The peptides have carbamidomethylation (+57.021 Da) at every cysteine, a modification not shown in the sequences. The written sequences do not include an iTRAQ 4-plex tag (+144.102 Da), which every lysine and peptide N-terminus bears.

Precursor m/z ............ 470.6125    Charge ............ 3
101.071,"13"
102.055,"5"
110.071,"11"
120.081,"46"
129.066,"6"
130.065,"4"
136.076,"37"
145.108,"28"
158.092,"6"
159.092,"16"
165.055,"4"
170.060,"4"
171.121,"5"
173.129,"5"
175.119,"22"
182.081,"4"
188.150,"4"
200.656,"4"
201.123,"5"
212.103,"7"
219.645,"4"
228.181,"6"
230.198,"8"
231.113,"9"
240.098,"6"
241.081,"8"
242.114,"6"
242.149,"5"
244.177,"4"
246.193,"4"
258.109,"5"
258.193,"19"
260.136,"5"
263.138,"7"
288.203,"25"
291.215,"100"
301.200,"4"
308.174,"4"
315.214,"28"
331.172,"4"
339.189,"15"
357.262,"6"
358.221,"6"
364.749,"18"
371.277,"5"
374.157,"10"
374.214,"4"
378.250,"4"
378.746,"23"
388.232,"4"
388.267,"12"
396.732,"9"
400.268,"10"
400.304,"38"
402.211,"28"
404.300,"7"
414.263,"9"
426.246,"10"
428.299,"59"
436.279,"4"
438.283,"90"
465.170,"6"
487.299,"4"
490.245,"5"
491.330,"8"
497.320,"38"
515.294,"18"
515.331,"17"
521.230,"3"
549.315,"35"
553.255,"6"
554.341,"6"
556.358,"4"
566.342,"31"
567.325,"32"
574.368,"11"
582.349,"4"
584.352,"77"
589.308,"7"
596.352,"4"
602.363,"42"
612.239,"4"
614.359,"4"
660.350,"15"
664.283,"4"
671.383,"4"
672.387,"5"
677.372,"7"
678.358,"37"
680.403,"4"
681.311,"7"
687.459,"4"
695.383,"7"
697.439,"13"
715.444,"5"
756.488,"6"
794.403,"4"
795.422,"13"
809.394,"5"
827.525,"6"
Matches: {"LGISSLQEFK": "99%"}
Modified residues: only the fixed ones
Formula: C59[13C]6H108N14[15N]2O18
Calculated mass: 1408.8170 Da
Mass error: -0.9 ppm
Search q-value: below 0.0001
Protein's organism: Mus musculus
Order not fixed by the main ion series: none
Fragment assignments:
* 101.07 = immonium Q
* 102.06 = immonium E
* 120.08 = immonium F
* 145.11 = cleaved tag
* 173.13 = internal IS-CO
* 201.12 = internal IS
* 219.65 = y2 2+
* 230.20 = a1
* 240.10 = internal QE-H2O
* 242.15 = internal LQ
* 258.11 = internal QE
* 258.19 = b1
* 291.22 = y1
* 315.21 = b2
* 339.19 = y4-H2O 2+
* 400.30 = a3
* 428.30 = b3
* 438.28 = y2
* 497.32 = b4-H2O
* 515.33 = b4
* 549.32 = y3-H2O
* 567.33 = y3
* 574.37 = a5
* 584.35 = b5-H2O
* 602.36 = b5
* 677.37 = y4-H2O
* 678.36 = y4-NH3
* 695.38 = y4
* 697.44 = b6-H2O
* 715.44 = b6

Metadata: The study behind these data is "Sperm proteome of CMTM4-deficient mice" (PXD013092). Taxonomy: Mus musculus. Sample conditions: material: sperm; itraq mix: Cmtm4 knockout and wild type. Proteolysis: trypsin. Run on Q Exactive.